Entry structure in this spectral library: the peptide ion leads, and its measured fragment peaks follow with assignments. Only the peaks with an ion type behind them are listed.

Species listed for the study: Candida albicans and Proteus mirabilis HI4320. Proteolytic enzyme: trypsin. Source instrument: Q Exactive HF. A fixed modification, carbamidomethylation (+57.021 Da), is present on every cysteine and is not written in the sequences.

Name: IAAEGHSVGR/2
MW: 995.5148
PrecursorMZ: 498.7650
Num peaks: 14
157.133 89 a2
158.092 35 y1-NH3
175.119 100 y1
185.128 97 b2
195.088 22 int(GH)
232.140 27 y2
331.210 22 y3
418.238 88 y4
555.303 44 y5
612.321 98 y6
723.355 21 y7-H2O
741.364 55 y7
812.400 99 y8
883.442 55 y9
Match probability: 0.99

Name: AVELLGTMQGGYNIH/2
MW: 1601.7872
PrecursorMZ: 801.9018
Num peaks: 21
136.076 21 imm. Y
143.118 83 a2
156.077 57 y1
171.113 100 b2
215.139 23 int(EL-CO)
227.177 6 int(LL)
229.118 10 int(VE)
243.134 14 int(EL)
269.161 15 y2
272.161 12 a3
278.115 8 int(YN)
300.155 87 b3
356.221 8 int(ELL)
361.151 8 int(TMQ)
383.201 16 y3
385.245 10 a4
392.156 8 int(GGYN)
413.240 19 b4
660.311 14 y6
771.348 10 y7-NH3
1077.487 10 y10
Match probability: 0.99

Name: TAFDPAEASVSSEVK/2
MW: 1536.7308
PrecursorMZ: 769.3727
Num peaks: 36
120.081 100 imm. F
129.102 19 y1-H2O
130.087 9 y1-NH3
141.103 23 int(PA-CO)
145.097 97 a2
147.113 18 y1
169.098 33 int(PA)
173.092 75 b2
187.108 6 int(SV)
191.119 6 int(AF-CO)
201.087 5 int(AE)
219.111 5 int(AF)
235.108 4 int(FD-CO)
246.181 16 y2
263.102 22 int(FD)
284.125 7 int(DPA)
286.105 5 int(SSE-H2O)
298.140 30 int(PAE)
302.149 4 b3-H2O
304.115 4 int(SSE)
320.163 5 b3
334.141 9 int(AFD)
357.216 7 y3-H2O
369.176 18 int(PAEA)
413.166 5 int(DPAE)
435.186 6 b4
456.210 11 int(PAEAS)
462.256 10 y4
549.289 34 y5
648.357 12 y6
735.393 20 y7
806.426 24 y8
935.463 18 y9
1006.503 15 y10
1103.559 41 y11
1218.583 10 y12
Match probability: 0.99